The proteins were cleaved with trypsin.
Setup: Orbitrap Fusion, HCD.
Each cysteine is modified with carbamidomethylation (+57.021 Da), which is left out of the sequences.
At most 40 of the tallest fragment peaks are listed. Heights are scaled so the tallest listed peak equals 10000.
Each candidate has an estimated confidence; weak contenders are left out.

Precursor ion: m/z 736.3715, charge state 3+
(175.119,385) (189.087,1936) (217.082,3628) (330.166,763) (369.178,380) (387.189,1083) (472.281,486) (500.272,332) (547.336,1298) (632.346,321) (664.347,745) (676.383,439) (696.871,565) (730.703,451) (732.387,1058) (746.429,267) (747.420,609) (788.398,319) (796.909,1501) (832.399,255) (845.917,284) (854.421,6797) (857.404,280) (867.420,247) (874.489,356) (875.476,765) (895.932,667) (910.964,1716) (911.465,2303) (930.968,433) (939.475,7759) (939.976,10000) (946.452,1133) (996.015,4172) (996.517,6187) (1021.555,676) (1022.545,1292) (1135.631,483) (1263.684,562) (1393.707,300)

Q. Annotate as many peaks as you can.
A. 175.119 [y_1], 189.087 [a_2], 217.082 [b_2], 330.166 [b_3], 369.178 [b_4-H2O], 387.189 [b_4], 472.281 [a_5], 500.272 [b_5], 547.336 [y_4], 632.346 [y_10^2+], 664.347 [y_17^3+], 676.383 [y_5], 696.871 [y_11^2+], 730.703 [precursor-NH3^3+], 732.387 [y_12^2+], 747.420 [y_6], 788.398 [y_13-NH3^2+], 796.909 [y_13^2+], 845.917 [y_14-NH3^2+], 854.421 [y_14^2+], 875.476 [y_7], 910.964 [y_15^2+], 911.465 [y_15^2+ iso1], 930.968 [y_16-NH3^2+], 939.475 [y_16^2+], 939.976 [y_16^2+ iso1], 996.015 [y_17^2+], 996.517 [y_17^2+ iso1], 1022.545 [y_8], 1135.631 [y_9], 1263.684 [y_10]

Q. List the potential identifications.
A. SELGIDEAEQLFQAQ(deam)PFKR
Posterior probability: 95%